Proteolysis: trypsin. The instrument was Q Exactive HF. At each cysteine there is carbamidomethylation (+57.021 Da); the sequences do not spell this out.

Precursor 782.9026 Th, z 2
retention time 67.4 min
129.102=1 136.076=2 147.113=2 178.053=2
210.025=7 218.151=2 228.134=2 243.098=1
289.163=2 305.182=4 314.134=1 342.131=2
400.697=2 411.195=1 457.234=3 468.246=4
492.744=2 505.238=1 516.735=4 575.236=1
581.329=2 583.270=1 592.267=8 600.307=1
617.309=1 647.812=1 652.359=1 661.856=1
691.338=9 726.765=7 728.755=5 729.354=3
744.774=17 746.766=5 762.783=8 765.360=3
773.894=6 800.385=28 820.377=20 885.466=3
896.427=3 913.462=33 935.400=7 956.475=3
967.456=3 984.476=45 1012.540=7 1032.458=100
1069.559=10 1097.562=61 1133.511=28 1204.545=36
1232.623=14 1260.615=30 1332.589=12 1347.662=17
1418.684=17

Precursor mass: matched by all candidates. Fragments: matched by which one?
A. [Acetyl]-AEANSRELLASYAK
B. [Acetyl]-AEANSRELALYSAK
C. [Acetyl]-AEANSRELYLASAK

[Acetyl]-AEANSRELALYSAK, listed as B. b and y ions matched to peaks: 10 for A, 15 for B and 10 for C.

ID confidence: 0.99
Peak identities: 147.113 (y1) | 218.151 (y2) | 305.182 (y3) | 468.246 (y4) | 581.329 (y5) | 652.359 (y6) | 661.856 (y12^2+) | 243.098 (b2) | 314.134 (b3) | 984.476 (b9) | 492.744 (b9^2+) | 1097.562 (b10) | 1260.615 (b11) | 1347.662 (b12) | 1418.684 (b13) | 129.102 (y1-H2O) | 967.456 (b9-NH3) | 956.475 (a9) | 1069.559 (a10) | 1232.623 (a11) | 773.894 (parent-H2O^2+) | 136.076 (imm Y)